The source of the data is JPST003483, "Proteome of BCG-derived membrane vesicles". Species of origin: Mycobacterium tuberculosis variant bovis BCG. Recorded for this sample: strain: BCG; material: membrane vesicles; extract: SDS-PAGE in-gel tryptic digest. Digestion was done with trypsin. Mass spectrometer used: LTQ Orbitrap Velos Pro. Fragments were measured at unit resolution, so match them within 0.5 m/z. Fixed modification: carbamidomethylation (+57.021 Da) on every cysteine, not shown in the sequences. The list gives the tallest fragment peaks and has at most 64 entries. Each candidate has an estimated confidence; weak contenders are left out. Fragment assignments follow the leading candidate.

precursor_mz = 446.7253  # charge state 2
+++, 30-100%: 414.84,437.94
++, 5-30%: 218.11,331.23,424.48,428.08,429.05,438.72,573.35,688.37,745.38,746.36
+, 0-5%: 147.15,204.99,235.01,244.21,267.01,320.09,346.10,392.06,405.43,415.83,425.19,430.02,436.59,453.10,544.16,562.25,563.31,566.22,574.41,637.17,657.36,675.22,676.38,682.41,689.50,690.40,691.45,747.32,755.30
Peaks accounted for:
147.15: y1
218.11: y2
331.23: y3
573.35: y5
688.37: y6
745.38: y7
204.99: b2
320.09: b3
562.25: b5
675.22: b6
746.36: b7
437.94: p-H2O 2+
563.31: b5 isotope
574.41: y5 isotope
676.38: b6 isotope
689.50: y6 isotope
747.32: b7 isotope
Putative peptide: M[+15.9949]GDELLAK (confident)
Monoisotopic mass: 891.4372 Da; Error: -1.3 ppm; Observed mass: 891.436 Da; Order taken from the database: E4-L5